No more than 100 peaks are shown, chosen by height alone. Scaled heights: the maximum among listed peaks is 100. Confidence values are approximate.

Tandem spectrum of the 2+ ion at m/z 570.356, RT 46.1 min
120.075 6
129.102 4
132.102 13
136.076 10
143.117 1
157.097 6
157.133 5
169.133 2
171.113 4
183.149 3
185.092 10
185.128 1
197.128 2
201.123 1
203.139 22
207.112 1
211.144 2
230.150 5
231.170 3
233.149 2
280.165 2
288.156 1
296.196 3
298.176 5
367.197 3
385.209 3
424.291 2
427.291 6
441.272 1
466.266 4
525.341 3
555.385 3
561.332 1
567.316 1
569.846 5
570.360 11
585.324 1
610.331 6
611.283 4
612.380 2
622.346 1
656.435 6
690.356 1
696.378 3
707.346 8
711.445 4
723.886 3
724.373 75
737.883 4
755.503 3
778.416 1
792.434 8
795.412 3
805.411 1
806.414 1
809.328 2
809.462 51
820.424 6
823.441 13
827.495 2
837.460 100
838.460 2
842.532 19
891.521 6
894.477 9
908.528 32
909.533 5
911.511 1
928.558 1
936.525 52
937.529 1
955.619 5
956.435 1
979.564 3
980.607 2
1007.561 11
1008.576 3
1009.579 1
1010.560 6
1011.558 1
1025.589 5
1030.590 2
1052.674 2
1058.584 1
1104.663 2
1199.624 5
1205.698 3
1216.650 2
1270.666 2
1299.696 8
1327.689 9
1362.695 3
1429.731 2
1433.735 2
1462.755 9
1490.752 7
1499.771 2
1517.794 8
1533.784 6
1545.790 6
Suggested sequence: SPISVTKPVVL
Confidence: 0.90
Other possibilities: none
PTMs: none
Molecular formula: C53H94N12O15
Theoretical neutral mass: 1138.6962 Da
Matched intensity: 14%
Bond coverage: 9 of 10
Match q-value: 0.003
From protein: Vasculin-like protein 1 (GPBP1L1, Q9HC44)
Protein positions: 274-284
Precursor neutral mass: 1138.697 Da
Residues whose order the peaks leave open: P8-V9
Fragment ions: y(1) 132.102 | y(2) 231.170 | y(4) 427.291 | y(5) 555.385 | y(6) 656.435 | y(7) 755.503 | y(8) 842.532 | y(9) 955.619 | y(10) 1052.674 | b(2) 185.092 | b(3) 298.176 | b(4) 385.209 | b(6) 585.324 | b(3)-H2O 280.165 | b(4)-H2O 367.197 | b(5)-H2O 466.266 | b(6)-H2O 567.316 | b(9)-H2O 891.521 | a(2) 157.097

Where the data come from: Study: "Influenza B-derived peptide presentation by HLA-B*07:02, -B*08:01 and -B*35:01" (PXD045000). Taxonomy: Homo sapiens. Experimental condition: strain: C1R.B*07:02; material: B-lymphoblastoid cells; genotype: transfected with HLA-B*07:02; treatment: uninfected; extract: HLA class I peptides immunopurified with W6/32 antibody; fraction: pool 9. Note that the peptides were measured with no protease digestion. The instrument was Q Exactive.